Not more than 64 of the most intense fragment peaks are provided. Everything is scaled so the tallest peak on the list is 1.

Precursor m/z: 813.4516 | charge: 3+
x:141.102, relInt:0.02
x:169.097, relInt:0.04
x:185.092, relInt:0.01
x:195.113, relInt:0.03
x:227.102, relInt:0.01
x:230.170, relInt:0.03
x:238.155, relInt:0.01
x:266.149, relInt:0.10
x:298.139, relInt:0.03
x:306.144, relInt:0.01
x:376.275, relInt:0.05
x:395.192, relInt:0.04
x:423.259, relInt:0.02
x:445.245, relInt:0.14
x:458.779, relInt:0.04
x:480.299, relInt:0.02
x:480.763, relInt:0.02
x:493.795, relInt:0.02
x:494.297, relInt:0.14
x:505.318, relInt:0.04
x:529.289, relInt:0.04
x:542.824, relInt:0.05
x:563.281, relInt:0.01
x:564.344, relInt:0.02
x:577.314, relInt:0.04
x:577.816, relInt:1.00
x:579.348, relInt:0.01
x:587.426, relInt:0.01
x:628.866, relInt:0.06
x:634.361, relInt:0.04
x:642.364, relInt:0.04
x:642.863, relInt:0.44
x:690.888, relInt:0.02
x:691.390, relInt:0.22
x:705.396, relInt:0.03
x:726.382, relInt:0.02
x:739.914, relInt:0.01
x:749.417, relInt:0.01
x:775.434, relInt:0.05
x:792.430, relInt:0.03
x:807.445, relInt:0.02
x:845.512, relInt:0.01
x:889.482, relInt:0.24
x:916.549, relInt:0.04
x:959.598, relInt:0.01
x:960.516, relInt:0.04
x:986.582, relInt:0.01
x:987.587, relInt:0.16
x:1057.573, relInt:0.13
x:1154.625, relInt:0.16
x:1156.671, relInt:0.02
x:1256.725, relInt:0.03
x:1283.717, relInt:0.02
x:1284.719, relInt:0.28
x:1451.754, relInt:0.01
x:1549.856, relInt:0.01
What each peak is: int(AP-CO) (141.102); int(AP) (169.097); int(PS) (185.092); int(PP) (195.113); int(EP) (227.102); cleaved tag (230.170); int(PPA) (266.149); int(PAE) (298.139); y1 (376.275); int(PAEP) (395.192); b3(2+) (423.259); y6(2+) (445.245); b4(2+) (458.779); y7(2+) (480.763); b5(2+) (494.297); y2 (505.318); y8(2+) (529.289); b6(2+) (542.824); int(PAEPPA) (563.281); y9(2+) (577.816); b1 (587.426); y3 (634.361); b8(2+) (642.863); b9(2+) (691.390); y4 (705.396); y12(2+) (726.382); b10(2+) (739.914); b11(2+) (775.434); y5 (792.430); precursor-H2O(3+) (807.445); b3 (845.512); y6 (889.482); b4 (916.549); a5 (959.598); y7 (960.516); b5 (987.587); y8 (1057.573); y9 (1154.625); a8 (1256.725); b8 (1284.719); y12 (1451.754); b11 (1549.856)
Proposed peptides:
- [TMT6plex]-K[TMT6plex]EEAAPAEPPAPSAEEK[TMT6plex]	high, 99%
Modified residues: a TMT 6/10/11-plex tag on the N-terminus, a TMT 6/10/11-plex tag on K1 and a TMT 6/10/11-plex tag on K17
Formula: C99[13C]12H179N22[15N]3O35
Bond coverage: 14 of 16
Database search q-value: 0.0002
Species: Oceanidesulfovibrio marinus
Observed mass: 2437.333 Da

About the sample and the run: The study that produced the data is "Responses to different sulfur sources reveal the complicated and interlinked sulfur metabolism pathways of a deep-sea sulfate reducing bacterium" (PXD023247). Species sampled: Oceanidesulfovibrio marinus. Experimental condition: run type: fraction series; strain: CS1; material: cells. Proteins were proteolysed with trypsin. Instrument: Q Exactive Plus, HCD.